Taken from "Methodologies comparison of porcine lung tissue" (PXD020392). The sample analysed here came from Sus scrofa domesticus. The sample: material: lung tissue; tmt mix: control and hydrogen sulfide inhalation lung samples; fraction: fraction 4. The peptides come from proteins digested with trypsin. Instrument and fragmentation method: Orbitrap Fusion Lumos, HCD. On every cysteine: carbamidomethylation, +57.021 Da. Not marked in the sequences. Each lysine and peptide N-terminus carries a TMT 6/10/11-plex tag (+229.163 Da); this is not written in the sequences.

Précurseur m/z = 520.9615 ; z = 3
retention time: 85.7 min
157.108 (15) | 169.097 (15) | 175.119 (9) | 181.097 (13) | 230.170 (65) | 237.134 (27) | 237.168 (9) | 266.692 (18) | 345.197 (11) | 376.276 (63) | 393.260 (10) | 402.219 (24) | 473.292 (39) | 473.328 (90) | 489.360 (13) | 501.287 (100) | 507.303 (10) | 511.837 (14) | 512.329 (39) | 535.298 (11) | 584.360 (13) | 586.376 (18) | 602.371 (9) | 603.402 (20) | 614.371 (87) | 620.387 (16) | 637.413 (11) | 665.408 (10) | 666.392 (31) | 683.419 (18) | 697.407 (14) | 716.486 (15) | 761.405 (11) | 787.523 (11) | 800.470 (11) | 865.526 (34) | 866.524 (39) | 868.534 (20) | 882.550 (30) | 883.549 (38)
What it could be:
1. DGVLM(ox)PTEPK | very high, 99%
Modifications: oxidation on M5
Elemental formula: C63[13C]8H119N13[15N]2O21S
Calculated mass: 1559.8635 Da
Explained intensity: 54%
Bonds covered: 8 of 9
Measured neutral mass: 1559.863 Da
Order taken from the database: P6-T7
Fragment ions: y1 +K = 376.276 | y2 +P = 473.328 | y2^2 = 237.168 | y3 +E = 602.371 | y5 +PT = 800.470 | b1 +D = 345.197 | b2 +G = 402.219 | b3 +V = 501.287 | b4 +L = 614.371 | b5 +M(ox) = 761.405 | y3-H2O = 584.360 | b5-CH4SO = 697.407 | a3 = 473.292 | a4 = 586.376 | whole tag = 230.170